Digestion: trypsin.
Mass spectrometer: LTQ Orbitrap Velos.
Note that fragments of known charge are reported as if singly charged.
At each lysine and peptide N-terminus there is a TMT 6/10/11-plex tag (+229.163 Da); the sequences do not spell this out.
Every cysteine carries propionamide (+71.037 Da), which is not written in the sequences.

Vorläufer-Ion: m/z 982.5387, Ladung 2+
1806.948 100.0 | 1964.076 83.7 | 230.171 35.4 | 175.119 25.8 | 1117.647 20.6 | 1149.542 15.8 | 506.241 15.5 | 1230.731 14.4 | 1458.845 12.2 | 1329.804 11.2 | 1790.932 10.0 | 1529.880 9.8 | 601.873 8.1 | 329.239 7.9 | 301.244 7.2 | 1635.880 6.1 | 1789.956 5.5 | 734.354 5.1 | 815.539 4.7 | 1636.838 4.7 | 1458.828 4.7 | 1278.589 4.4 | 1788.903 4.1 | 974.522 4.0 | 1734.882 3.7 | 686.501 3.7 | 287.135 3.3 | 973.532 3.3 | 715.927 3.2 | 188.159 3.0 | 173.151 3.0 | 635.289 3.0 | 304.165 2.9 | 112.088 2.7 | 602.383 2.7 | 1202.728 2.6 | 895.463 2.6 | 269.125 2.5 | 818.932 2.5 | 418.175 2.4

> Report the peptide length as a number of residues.
13 residues.

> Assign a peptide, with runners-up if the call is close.
VKEGMNIVEAMER
Conf.: high, 99%
Competing matches: none

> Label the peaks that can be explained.
175.12 y1 | 304.17 y2 | 506.24 y4 | 635.29 y5 | 734.35 y6 | 1149.54 y10 | 1278.59 y11 | 329.24 b1 | 686.50 b2 | 815.54 b3 | 1117.65 b6 | 1230.73 b7 | 1329.80 b8 | 1458.85 b9 | 1529.88 b10 | 1789.96 b12 | 287.14 y2-NH3 | 418.18 y3-NH3 | 301.24 a1 | 973.53 parent-H2O++ | 1964.08 parent | 112.09 imm. R-NH3 | 230.17 cleaved tag

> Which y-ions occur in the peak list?
y1, y2, y4, y5, y6, y10 and y11.

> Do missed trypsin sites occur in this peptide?
1, on the C-terminal side of K2.

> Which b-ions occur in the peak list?
b1, b2, b3, b6, b7, b8, b9, b10 and b12.

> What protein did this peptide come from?
Peptidyl-prolyl cis-trans isomerase A (Ppia, P17742), residues 132 to 144.